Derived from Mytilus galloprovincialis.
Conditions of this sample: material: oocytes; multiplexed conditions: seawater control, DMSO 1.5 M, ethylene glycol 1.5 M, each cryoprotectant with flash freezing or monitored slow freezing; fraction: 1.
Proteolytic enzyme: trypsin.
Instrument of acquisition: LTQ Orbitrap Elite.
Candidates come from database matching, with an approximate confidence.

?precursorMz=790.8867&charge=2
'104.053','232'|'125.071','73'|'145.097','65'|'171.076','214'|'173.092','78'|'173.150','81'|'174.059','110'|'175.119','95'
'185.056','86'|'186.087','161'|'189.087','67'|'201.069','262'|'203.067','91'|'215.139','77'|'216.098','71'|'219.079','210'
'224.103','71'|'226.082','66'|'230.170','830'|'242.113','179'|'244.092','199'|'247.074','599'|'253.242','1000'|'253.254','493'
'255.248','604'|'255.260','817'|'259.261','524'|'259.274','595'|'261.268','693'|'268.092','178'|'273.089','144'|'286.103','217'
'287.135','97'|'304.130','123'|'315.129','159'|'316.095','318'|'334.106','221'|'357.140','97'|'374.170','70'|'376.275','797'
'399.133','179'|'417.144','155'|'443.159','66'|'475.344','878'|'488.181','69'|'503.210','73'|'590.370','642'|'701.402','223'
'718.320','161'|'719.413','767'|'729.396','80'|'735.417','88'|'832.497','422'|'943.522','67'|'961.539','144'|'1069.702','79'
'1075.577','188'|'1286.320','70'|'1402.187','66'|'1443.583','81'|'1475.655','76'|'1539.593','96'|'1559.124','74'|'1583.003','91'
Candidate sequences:
  MDSTANEIEDVK(tmt) - secure, 99%
PTMs: a TMT 6/10/11-plex tag on K12
Formula: C62[13C]4H110N15[15N]O26S
Mass error: -0.9 ppm
Cleavages seen: 9 of 11
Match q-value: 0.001
Measured neutral mass: 1579.759 Da
Order not fixed by the main ion series: M1-D2, T4-A5
Ions assigned:
mz,ion
104.053,imm. M
219.079,a2
230.170,cleaved tag
247.074,b2
287.135,internal-TAN
315.129,internal-ANE
316.095,b3-H2O
334.106,b3
376.275,y1
417.144,b4-H2O
475.344,y2
488.181,b5-H2O
590.370,y3
701.402,y4-H2O
719.413,y4
832.497,y5
943.522,y6-H2O
961.539,y6
1075.577,y7